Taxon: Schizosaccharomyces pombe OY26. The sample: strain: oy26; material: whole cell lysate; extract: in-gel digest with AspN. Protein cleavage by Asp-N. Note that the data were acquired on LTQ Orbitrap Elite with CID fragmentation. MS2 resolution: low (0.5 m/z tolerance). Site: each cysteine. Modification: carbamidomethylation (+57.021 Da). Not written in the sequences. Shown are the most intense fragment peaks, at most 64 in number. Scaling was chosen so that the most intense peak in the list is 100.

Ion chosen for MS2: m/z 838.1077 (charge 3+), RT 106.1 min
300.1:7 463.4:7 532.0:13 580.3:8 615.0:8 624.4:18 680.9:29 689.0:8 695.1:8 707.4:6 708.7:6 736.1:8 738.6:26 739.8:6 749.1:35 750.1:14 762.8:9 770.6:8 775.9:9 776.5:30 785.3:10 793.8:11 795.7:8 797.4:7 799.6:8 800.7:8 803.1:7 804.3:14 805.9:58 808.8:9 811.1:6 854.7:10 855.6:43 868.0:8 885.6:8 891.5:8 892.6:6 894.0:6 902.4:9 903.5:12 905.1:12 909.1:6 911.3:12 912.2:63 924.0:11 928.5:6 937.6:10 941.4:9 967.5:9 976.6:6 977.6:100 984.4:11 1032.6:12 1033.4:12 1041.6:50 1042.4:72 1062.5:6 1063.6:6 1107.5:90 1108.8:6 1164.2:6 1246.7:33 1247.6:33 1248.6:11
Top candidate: DALMEMIVLHLPSPKTAQQYRA [very high]
PTMs: none; Chemical formula: C111H182N30O32S2; Calculated monoisotopic mass: 2511.2978 Da; Mass error: +1.4 ppm; Share of listed intensity explained: 33%; Bond coverage: 8 of 21; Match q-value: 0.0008; From protein: Elongation factor 2 (eft201, O14460); Position in protein: 332-353; Protein's organism: Schizosaccharomyces pombe; Observed mass: 2511.301 Da; Specificity: one end was not made by the enzyme; Stretches of unproven order: D1-L3, E5-I7, H10-L11, P12-S13, P14-R21
Interpreted peaks: 1107.5 y19++, 805.9 y14++, 1041.6 y18++, 749.1 y13++, 1246.7 y11, 738.6 y19+++, 804.3 b7, 1032.6 y18-H2O++, 903.5 b8, 808.8 b21+++, 615.0 y11-H2O++, 300.1 b3, 1062.5 y9